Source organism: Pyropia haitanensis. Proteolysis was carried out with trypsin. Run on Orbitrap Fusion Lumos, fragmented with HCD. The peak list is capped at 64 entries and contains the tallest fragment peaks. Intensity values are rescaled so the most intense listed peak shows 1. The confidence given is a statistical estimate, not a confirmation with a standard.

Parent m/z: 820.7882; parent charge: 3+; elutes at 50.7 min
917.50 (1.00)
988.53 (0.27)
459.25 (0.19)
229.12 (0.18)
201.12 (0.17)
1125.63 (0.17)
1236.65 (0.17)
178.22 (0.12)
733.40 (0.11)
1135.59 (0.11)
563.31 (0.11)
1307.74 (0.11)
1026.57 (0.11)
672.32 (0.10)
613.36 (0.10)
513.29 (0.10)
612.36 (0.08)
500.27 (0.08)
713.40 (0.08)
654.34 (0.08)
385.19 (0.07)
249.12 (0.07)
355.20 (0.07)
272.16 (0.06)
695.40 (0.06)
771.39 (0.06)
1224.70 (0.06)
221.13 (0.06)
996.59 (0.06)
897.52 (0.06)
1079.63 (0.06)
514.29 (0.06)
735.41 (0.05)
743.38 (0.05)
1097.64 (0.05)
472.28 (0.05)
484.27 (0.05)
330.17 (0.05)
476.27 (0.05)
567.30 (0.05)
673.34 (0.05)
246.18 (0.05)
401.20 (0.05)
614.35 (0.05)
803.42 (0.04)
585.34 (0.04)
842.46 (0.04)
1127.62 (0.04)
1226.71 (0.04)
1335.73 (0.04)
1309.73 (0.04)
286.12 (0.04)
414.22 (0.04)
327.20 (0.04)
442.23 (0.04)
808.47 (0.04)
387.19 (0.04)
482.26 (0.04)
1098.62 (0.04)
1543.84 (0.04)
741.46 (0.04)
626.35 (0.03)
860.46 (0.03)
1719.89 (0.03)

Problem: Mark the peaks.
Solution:
y2 +VK 246.18
y4 +TE 476.27
y5 +S 563.31
y7 +GL 733.40
y9 +PS 917.50
y9++ 459.25
y10 +A 988.53
y11 +F 1135.59
y12 +T 1236.65
y13 +V 1335.73
y17 1719.89
y17++ 860.46
b2 +VE 229.12
b3 +T 330.17
b4 +G 387.19
b5 +L 500.27
b6 +I 613.36
b7 +K 741.46
b10 +PGM 1026.57
b11 +V 1125.63
b12 +V 1224.70
b15 +TFA 1543.84
y8-NH3 803.42
b5-H2O 482.26
b13-H2O 1307.74
a2 201.12
a5 472.28
a11 1097.64
int TF-CO 221.13
int TF 249.12
int TGL 272.16
int PGM 286.12
int PSGL 355.20
int PGMV 385.19
int ETGL 401.20
int KPGM 414.22
int PSGLS 442.23

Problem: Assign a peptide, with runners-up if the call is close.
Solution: VETGLIKPGMVVTFAPSGLSTEVK
Confidence in the match: 0.99

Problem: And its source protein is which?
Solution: Elongation factor 1-alpha (Q8LPC4, Pyropia yezoensis), residues 259 to 282.

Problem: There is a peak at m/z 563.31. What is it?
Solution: That's y5 at m/z 563.31, in other words the last 5 residues (STEVK), charge 1+.

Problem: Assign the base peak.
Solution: Peak m/z 917.50 -> y9: the last 9 residues (PSGLSTEVK), charge 1+.

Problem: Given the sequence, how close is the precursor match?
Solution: Error +3.3 ppm vs. calculated m/z 820.7855.